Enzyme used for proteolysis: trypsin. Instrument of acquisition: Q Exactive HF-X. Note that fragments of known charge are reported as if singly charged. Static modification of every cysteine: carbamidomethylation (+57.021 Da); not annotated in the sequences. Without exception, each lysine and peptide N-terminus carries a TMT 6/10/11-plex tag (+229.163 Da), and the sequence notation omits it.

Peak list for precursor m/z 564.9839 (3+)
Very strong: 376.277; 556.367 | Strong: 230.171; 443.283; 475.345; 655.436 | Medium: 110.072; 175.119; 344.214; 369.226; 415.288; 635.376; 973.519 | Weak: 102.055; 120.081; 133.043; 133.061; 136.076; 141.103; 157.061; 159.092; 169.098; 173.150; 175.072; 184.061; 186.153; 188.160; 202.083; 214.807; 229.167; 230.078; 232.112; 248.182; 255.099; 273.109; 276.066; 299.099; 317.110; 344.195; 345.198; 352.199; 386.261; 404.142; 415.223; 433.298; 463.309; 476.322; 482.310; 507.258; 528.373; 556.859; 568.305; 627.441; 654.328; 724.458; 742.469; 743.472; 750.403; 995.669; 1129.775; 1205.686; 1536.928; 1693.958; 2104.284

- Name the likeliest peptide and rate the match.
  NVLVSSNDCVK
Probability correct: 99%

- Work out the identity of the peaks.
  imm(C(cam)) at 133.043; internal SS-H2O at 157.061; internal SS at 175.072; internal SN at 202.083; internal ND at 230.078; whole tag at 230.171; internal DC at 276.066; internal SND-H2O at 299.099; internal SND at 317.110; b1 at 344.214; y1 at 376.277; internal SSND at 404.142; a2 at 415.288; b2 at 443.283; y2 at 475.345; a3 at 528.373; b3 at 556.367; a4 at 627.441; y3 at 635.376; b4 at 655.436; b5-H2O at 724.458; b5 at 742.469; y4 at 750.403

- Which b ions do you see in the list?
  b1, b2, b3, b4 and b5.

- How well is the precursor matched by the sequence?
  The computed m/z is 564.9833; the error is therefore +1.0 ppm.